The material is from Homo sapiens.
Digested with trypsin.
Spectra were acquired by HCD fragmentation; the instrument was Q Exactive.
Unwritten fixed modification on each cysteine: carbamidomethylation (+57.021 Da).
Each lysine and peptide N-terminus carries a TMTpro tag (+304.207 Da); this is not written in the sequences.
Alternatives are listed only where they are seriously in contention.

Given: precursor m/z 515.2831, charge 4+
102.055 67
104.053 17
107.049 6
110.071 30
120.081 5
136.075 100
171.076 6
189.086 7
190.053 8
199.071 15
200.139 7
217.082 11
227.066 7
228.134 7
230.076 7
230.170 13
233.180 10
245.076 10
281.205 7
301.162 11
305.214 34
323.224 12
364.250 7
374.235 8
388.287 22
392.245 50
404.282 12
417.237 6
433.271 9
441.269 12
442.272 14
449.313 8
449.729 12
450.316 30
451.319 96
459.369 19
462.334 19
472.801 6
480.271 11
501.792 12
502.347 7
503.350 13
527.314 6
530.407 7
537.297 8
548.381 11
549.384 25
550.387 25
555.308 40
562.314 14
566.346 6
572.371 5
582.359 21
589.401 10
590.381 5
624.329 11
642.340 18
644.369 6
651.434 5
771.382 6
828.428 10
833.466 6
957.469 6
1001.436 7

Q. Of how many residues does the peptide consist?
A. 12 residues.

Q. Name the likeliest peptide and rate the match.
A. SYSEDDIHRSIK [0.99]

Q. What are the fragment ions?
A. {"136.075": "imm Y", "451.319": "y1", "102.055": "imm E", "392.245": "b1", "555.308": "b2", "305.214": "tag ion", "110.071": "imm H", "642.340": "b3", "624.329": "b3-H2O", "537.297": "b2-H2O", "1001.436": "b6", "364.250": "a1", "472.801": "y5^2+", "644.369": "y8^2+", "771.382": "b4", "527.314": "a2", "651.434": "y3"}

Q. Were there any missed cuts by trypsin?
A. Uncut after R9; total 1.

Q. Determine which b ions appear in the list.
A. b1, b2, b3, b4 and b6.

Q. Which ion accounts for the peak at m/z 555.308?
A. The peak at m/z 555.308 belongs to b2, i.e. the first 2 residues (SY), charge 1+.

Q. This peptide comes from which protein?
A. YTH domain-containing family protein 1 (YTHDF1, Q9BYJ9), residues 396 to 407 (other genes whose proteins hold it: 2).